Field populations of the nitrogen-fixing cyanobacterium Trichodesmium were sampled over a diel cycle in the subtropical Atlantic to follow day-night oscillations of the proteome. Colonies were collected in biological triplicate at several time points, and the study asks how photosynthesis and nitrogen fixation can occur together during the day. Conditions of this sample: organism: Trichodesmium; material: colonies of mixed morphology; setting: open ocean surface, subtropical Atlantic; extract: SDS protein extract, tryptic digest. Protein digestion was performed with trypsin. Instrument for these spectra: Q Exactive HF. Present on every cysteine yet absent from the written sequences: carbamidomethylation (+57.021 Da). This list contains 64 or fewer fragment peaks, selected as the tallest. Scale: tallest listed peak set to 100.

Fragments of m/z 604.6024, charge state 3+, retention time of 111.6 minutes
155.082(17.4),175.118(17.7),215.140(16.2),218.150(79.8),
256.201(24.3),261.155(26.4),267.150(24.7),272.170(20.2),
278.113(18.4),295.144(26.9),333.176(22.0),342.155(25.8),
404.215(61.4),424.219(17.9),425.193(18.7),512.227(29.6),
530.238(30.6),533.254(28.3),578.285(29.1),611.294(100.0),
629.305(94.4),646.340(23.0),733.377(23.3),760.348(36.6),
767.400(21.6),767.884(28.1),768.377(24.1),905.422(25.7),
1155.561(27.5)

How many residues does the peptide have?
The peptide has 17 residues.

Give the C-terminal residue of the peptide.
Lysine (K)

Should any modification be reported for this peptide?
Yes (oxidation on M8).

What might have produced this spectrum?
#1 HGFTSVMM(+15.99)DGSLEADAK - firm, 98%

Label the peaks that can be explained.
- y2, 218.150
- y3, 333.176
- b3, 342.155
- y4, 404.215
- b4-H2O, 425.193
- b5-H2O, 512.227
- b5, 530.238
- y5, 533.254
- b6-H2O, 611.294
- b6, 629.305
- y6, 646.340
- y7, 733.377
- b7, 760.348
- y9, 905.422

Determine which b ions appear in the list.
b3, b5, b6 and b7.